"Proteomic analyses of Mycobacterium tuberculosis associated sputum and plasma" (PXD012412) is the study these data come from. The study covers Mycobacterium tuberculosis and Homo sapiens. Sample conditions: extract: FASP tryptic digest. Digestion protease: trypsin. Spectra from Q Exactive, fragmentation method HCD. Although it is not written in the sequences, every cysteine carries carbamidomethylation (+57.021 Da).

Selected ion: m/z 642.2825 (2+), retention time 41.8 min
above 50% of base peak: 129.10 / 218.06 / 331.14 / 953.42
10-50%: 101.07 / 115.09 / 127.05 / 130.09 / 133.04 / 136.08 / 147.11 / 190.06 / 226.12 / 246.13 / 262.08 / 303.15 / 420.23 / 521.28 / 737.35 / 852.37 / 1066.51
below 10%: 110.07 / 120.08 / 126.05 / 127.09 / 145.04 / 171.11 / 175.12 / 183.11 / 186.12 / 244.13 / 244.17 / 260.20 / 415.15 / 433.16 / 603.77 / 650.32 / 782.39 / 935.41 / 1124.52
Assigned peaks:
147.11 → y1 +K
260.20 → y2 +L
420.23 → y3 +C
521.28 → y4 +T
650.32 → y5 +E
737.35 → y6 +S
852.37 → y7 +D
953.42 → y8 +T
1066.51 → y9 +L
218.06 → b2 +CG
331.14 → b3 +L
129.10 → y1-H2O
130.09 → y1-NH3
935.41 → y8-H2O
133.04 → a1
190.06 → a2
303.15 → a3
171.11 → int GL
262.08 → int TC
433.16 → int TDSE
Shortlist:
* CGLTDSETCLK | confident
Formula: C50H86N14O21S2
Theoretical neutral mass: 1282.5533 Da
Mass error: -2.3 ppm
Intensity explained: 74%
Bond coverage: 9 of 10
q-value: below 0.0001
Organism: Homo sapiens